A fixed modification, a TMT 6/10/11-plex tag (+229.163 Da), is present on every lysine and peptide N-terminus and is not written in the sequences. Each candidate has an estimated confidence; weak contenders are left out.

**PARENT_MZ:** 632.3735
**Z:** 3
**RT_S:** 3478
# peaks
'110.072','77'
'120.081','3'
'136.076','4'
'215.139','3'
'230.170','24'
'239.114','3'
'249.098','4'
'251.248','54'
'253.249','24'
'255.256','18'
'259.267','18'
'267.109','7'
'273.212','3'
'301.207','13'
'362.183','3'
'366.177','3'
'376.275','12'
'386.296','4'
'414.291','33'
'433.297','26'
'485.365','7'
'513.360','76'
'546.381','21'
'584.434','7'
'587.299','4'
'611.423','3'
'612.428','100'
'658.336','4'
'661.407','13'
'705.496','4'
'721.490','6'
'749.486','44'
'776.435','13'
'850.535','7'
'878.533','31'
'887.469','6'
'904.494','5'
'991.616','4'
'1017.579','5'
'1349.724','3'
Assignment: ALVVHELQDDLGK
Certainty: 99%
Modifications: only the fixed ones
Chemical formula: C79[13C]8H145N19[15N]2O25
Theoretical neutral mass: 1894.0930 Da
Mass error: +3.0 ppm
Bonds covered: 12 of 12
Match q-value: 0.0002
Residues whose order the peaks leave open: none
Assigned peaks: 376.275 -> y1, 433.297 -> y2, 546.381 -> y3, 661.407 -> y4, 776.435 -> y5, 904.494 -> y6, 1017.579 -> y7, 301.207 -> b1, 414.291 -> b2, 513.360 -> b3, 612.428 -> b4, 749.486 -> b5, 878.533 -> b6, 991.616 -> b7, 1349.724 -> b10, 887.469 -> y6-NH3, 273.212 -> a1, 386.296 -> a2, 485.365 -> a3, 584.434 -> a4, 721.490 -> a5, 850.535 -> a6, 239.114 -> internal HE-CO, 249.098 -> internal HE-H2O, 267.109 -> internal HE, 366.177 -> internal VHE, 110.072 -> imm H, 230.170 -> tag ion

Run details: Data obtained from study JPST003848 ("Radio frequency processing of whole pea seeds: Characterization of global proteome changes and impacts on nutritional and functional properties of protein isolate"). Sample source (organism): Lathyrus oleraceus subsp. oleraceus. Sample details: material: seed protein isolate. The protein sample was treated with trypsin for digestion. For these measurements the instrument was Q Exactive.